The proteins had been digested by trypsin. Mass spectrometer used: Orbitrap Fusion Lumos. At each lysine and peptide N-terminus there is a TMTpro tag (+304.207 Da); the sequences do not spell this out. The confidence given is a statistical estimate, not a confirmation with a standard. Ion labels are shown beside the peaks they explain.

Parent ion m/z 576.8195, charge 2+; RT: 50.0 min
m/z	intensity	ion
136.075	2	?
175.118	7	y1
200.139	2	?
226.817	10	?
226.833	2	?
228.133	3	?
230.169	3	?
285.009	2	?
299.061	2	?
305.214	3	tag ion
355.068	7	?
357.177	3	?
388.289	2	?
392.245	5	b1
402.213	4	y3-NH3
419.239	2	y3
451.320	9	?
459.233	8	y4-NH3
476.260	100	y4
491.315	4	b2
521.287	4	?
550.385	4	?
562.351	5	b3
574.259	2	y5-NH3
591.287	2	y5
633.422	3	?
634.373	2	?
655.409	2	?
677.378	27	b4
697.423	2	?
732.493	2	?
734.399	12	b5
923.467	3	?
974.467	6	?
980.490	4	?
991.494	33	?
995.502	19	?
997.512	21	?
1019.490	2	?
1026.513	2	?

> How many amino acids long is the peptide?
8 amino acid residues.

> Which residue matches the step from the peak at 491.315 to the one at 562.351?
gap=71.036; residue=alanine (A); residue mass=71.037

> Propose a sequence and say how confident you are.
SVADGPFR
Certainty: 0.99